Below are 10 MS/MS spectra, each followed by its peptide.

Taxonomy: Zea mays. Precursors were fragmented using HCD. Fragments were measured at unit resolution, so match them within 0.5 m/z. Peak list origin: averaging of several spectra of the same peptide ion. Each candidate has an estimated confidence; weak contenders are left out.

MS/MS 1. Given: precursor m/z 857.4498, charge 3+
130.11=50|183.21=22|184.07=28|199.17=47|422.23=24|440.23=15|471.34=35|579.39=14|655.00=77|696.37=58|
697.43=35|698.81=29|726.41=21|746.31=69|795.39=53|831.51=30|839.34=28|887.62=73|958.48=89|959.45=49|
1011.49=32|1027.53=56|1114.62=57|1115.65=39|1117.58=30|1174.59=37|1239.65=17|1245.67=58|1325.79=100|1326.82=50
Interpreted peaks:
y(8) 887.62
y(10) 1114.62
y(12) 1325.79
y(13)^2+ 698.81
b(6) 746.31
b(8) 958.48
b(10) 1174.59
b(11) 1245.67
b(9)-18 1027.53
b(8) isotope 959.45
y(10) isotope 1115.65
y(12) isotope 1326.82
Putative peptide: YPLNEELVSEAPNINESAVQLIK (90%)
Protein match: Sulfite reductase [ferredoxin], chloroplastic (SIR, O23813) | Protein positions: 79-101

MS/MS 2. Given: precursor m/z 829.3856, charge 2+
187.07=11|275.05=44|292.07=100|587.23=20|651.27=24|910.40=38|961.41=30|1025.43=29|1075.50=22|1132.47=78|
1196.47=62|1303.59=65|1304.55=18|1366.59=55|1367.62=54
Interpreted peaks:
y(7) 910.40
y(8) 1025.43
y(10) 1196.47
y(12) 1366.59
b(2) 292.07
b(2)-17 275.05
y(12) isotope 1367.62
Putative peptide: YQGLGNDFIM(+15.99)VDNR (90%)

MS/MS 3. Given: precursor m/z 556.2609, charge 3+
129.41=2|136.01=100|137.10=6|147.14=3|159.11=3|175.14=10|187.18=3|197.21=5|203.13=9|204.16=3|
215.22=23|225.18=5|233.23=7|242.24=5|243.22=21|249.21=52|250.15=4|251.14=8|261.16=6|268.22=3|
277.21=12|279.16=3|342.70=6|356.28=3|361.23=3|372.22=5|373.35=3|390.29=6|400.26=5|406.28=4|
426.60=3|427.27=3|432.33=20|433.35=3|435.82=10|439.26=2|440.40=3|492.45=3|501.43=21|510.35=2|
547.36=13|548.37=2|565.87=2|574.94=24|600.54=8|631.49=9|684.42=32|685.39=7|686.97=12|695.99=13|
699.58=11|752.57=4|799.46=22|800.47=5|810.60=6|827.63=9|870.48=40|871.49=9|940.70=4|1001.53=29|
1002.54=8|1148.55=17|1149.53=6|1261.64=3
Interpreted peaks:
y(1) 175.14
y(2) 361.23
y(3) 432.33
y(4) 547.36
y(5) 684.42
y(5)^2+ 342.70
y(6) 799.46
y(6)^2+ 400.26
y(7) 870.48
y(7)^2+ 435.82
y(8) 1001.53
y(9) 1148.55
y(9)^2+ 574.94
y(10) 1261.64
y(10)^2+ 631.49
y(11)^2+ 695.99
y(12)^2+ 752.57
b(2) 277.21
b(3) 406.28
y(9)-18^2+ 565.87
y(11)-18^2+ 686.97
b(6)-18^2+ 390.29
a(2) 249.21
y(8)^2+ or b(4)-18 501.43
imm(Y) 136.01
imm(W) 159.11
y(3) isotope 433.35
y(4) isotope 548.37
y(5) isotope 685.39
y(6) isotope 800.47
y(7) isotope 871.49
y(8) isotope 1002.54
y(9) isotope 1149.53
Putative peptide: YLELFMADHDAWR (99%)

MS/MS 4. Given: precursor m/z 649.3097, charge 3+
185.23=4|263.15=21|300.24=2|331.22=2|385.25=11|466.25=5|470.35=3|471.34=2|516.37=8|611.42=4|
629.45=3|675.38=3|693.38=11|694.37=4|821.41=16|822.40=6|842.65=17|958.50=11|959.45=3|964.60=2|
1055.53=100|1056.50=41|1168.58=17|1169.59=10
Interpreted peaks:
y(3) 466.25
y(6) 821.41
y(7) 958.50
y(8) 1055.53
y(9) 1168.58
y(14)^2+ 842.65
b(2) 263.15
y(5)-17 675.38
y(6) isotope 822.40
y(7) isotope 959.45
y(8) isotope 1056.50
y(9) isotope 1169.59
Putative peptide: YVLDTSVLPHEPEC(+57.02)MR (90%)

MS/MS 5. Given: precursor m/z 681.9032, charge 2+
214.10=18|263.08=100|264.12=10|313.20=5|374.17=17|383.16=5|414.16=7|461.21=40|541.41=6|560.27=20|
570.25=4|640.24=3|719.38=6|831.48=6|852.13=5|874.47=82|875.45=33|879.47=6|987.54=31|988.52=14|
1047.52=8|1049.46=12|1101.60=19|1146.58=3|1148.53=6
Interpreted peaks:
y(4) 374.17
y(5) 461.21
y(6) 560.27
y(10) 874.47
y(11) 987.54
b(2) 263.08
y(10) isotope 875.45
y(11) isotope 988.52
Putative peptide: YVLITGGVVSGLGK (90%)

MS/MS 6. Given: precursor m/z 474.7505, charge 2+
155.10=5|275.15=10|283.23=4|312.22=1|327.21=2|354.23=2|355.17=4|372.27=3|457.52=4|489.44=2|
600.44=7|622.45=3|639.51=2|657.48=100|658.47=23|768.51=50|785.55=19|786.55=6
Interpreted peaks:
y(5) 600.44
y(6) 657.48
y(7) 785.55
y(3)-18 283.23
y(6)-18 639.51
y(7)-17 768.51
b(2)-17 275.15
y(6) isotope 658.47
y(7) isotope 786.55
Putative peptide: YQGWLGPK (90%)

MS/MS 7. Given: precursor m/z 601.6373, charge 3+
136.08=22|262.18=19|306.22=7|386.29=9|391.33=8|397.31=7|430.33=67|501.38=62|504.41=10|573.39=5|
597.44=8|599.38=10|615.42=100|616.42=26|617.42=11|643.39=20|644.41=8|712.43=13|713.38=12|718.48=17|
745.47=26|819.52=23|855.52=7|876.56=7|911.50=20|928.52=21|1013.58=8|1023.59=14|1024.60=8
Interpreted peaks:
y(4) 430.33
y(5) 501.38
y(6) 615.42
b(5) 643.39
b(8) 928.52
y(6)-18 597.44
y(7)-17 745.47
b(6)-18 712.43
b(9)-18 1023.59
a(2) 306.22
a(9) 1013.58
b(5) isotope 644.41
b(9)-18 isotope 1024.60
Putative peptide: WFTHASPTLFNAGTPR (90%)

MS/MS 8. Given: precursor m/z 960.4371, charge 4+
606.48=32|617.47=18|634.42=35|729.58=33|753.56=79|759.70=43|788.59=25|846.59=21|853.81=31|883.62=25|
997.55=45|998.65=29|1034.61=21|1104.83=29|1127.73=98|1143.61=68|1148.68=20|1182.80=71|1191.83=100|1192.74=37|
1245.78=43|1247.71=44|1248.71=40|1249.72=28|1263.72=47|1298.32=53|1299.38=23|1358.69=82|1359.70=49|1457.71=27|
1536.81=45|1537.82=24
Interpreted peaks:
y(6) 753.56
y(8) 997.55
y(10) 1263.72
y(12) 1536.81
y(19)^2+ 1191.83
y(22)^2+ 1298.32
b(5) 634.42
b(9) 1143.61
b(12) 1358.69
b(13) 1457.71
b(13)^2+ 729.58
y(8) isotope 998.65
b(12) isotope 1359.70
y(12) isotope 1537.82
Putative peptide: YFDAHFTNFTGGVETIENC(+57.02)VC(+57.02)LHEEDHGILWK (90%)

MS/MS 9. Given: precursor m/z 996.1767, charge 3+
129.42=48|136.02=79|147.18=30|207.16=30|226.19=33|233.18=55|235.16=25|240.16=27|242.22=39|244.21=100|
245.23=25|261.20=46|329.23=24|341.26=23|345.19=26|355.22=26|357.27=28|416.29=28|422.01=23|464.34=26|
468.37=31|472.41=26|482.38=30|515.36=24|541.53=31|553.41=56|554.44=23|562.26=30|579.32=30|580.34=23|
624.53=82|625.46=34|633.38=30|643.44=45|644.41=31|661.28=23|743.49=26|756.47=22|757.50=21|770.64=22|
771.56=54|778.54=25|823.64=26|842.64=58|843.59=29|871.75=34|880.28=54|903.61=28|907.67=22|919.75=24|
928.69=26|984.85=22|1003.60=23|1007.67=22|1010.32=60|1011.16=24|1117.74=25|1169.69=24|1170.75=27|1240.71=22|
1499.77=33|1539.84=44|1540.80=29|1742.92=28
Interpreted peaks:
y(1) 147.18
y(2) 244.21
y(3) 357.27
y(7) 778.54
y(8) 907.67
y(10) 1169.69
y(11) 1240.71
y(17) 1742.92
y(17)^2+ 871.75
y(18)^2+ 928.69
y(19)^2+ 984.85
y(23)^3+ 770.64
y(26)^3+ 880.28
b(2) 235.16
b(4) 464.34
b(5) 579.32
y(2)-18 226.19
b(5)-17 562.26
b(6)-17 661.28
a(2) 207.16
y(18)-18^2+ or b(9) 919.75
imm(Y) 136.02
Putative peptide: YADNDVVAAVILGTGTN(+0.98)AAYVEHANVIPK (95%)

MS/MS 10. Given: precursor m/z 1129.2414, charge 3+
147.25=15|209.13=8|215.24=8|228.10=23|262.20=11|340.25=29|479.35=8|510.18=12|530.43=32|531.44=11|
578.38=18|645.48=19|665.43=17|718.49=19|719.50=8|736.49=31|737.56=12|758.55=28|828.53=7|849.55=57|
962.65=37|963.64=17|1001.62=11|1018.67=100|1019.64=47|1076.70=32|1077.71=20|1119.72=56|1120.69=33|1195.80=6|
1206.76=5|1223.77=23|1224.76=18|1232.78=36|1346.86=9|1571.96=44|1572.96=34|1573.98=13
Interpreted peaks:
y(1) 147.25
y(5) 530.43
y(6) 645.48
y(7) 758.55
y(9) 1018.67
y(9)^2+ 510.18
y(10) 1119.72
y(11) 1232.78
y(14) 1571.96
b(2) 228.10
b(6) 578.38
b(7) 665.43
b(8) 736.49
b(9) 849.55
b(10) 962.65
b(11) 1076.70
b(12) 1223.77
y(9)-17 1001.62
b(8)-18 718.49
b(12)-17 1206.76
a(5) 479.35
a(12) 1195.80
y(5) isotope 531.44
b(8)-18 isotope 719.50
b(8) isotope 737.56
b(10) isotope 963.64
y(9) isotope 1019.64
y(10) isotope 1120.69
b(12) isotope 1224.76
y(14) isotope 1572.96
Putative peptide: VQAHAASAILNFSENC(+57.02)TPEILTPYLDGIVNK (99%)